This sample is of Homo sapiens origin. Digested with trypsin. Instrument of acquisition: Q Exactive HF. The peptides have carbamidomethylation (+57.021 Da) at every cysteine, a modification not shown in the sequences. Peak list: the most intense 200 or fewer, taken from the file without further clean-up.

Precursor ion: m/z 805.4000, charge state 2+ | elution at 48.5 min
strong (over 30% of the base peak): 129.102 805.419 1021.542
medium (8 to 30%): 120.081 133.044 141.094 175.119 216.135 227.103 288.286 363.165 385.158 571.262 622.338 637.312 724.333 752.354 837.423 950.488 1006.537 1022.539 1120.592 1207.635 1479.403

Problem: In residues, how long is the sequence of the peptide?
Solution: It has 15 residues.

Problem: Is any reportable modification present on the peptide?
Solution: None to report.

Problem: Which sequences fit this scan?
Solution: EICSVAIISGGQGYR
ID confidence: probable

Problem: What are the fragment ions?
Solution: y1 = 175.119, y6 = 637.312, y7 = 724.333, y8 = 837.423, y9 = 950.488, y10 = 1021.542, y11 = 1120.592, y12 = 1207.635, b3-H2O = 385.158, b5-H2O = 571.262, imm C(cam) = 133.044, y10 iso1 = 1022.539

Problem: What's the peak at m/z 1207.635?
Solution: At m/z 1207.635: y12, corresponding to the last 12 residues (SVAIISGGQGYR), charge 1+.